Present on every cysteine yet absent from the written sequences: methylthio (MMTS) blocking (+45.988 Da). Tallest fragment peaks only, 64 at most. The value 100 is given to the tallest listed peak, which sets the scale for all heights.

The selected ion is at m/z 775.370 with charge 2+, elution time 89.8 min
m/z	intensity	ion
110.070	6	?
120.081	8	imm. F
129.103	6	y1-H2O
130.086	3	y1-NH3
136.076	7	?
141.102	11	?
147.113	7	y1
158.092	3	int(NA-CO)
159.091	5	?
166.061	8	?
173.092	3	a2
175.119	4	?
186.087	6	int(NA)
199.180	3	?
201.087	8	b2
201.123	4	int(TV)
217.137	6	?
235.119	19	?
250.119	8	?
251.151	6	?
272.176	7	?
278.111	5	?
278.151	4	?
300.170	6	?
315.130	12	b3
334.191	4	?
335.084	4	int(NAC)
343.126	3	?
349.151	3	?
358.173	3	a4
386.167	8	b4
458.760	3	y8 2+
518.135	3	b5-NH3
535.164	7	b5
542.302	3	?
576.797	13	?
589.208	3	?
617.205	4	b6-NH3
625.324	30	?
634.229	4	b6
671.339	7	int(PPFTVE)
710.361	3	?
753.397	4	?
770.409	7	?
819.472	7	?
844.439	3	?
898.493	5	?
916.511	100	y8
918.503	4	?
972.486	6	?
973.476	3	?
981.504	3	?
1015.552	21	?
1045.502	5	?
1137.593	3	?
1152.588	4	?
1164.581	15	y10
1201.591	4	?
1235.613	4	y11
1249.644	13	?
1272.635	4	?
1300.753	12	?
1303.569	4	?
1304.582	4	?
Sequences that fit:
- AENACVPPFTVEVK: 0.90
Modifications: only the fixed ones
Molecular formula: C68H108N16O21S2
Neutral mass: 1548.725 Da
Order not shown by the fragments: A1-E2, P7-V13

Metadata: The specimen is from Rattus norvegicus. The sample: strain: BXH6 recombinant inbred; material: liver; genotype: wild type. The proteins were cleaved with trypsin. The instrument in this experiment was Orbitrap Exploris 480; ions were fragmented by HCD.